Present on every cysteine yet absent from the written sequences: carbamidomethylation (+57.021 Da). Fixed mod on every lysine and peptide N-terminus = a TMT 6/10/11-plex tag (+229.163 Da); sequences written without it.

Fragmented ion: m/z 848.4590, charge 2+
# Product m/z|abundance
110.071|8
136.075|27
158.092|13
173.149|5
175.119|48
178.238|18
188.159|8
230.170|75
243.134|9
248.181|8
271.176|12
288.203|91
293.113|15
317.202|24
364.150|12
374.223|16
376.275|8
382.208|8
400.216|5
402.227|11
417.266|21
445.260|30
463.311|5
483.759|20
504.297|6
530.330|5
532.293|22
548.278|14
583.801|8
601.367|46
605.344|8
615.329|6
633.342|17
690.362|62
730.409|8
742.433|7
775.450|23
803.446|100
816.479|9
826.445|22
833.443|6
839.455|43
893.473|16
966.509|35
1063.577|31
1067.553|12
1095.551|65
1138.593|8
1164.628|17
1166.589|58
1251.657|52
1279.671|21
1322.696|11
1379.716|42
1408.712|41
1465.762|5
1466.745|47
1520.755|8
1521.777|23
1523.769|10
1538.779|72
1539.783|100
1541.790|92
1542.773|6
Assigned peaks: [(803.446, "b7+"), (288.203, "y2+"), (230.170, "tag ion"), (1095.551, "b9+"), (690.362, "b6+"), (1166.589, "b10+"), (1251.657, "y11+"), (175.119, "y1+"), (601.367, "y5+"), (839.455, "parent-H2O++"), (1379.716, "y13+"), (1408.712, "b12+"), (966.509, "b8+"), (1063.577, "y9+"), (445.260, "b3+"), (136.075, "imm Y"), (317.202, "b1+"), (775.450, "a7+"), (532.293, "b4+"), (1279.671, "b11+"), (417.266, "a3+"), (633.342, "b5+"), (1164.628, "y10+"), (374.223, "b2+"), (893.473, "y7+"), (293.113, "int(YE)"), (158.092, "y1-NH3+"), (1067.553, "a9+"), (271.176, "y2-NH3+"), (364.150, "int(YEA)"), (1322.696, "y12+"), (243.134, "int(LE)"), (605.344, "a5+"), (730.409, "y6+"), (1138.593, "a10+"), (504.297, "a4+"), (615.329, "b5-H2O+"), (530.330, "y4+"), (400.216, "y3-NH3+")]
Candidate: SGASTGIYEALELR
Confidence: very strong
Could also be: none found
Modified residues: only the fixed ones
Formula: C71[13C]4H123N18[15N]O25
Calculated monoisotopic mass: 1694.9042 Da
Intensity explained: 69%
Backbone bonds with an ion: 13 of 13
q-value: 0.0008
Measured neutral mass: 1694.903 Da
Peptide ends: one end was not made by the enzyme

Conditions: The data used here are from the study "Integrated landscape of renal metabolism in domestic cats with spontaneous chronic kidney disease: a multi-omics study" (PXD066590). Sample origin: Felis catus. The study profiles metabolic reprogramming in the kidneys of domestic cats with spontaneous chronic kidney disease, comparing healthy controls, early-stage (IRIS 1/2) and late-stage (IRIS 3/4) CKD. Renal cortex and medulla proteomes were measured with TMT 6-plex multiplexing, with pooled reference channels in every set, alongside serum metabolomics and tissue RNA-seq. Sample details: material: kidney medulla. For digestion, trypsin was used. Mass spectrometer used: Orbitrap Fusion Lumos.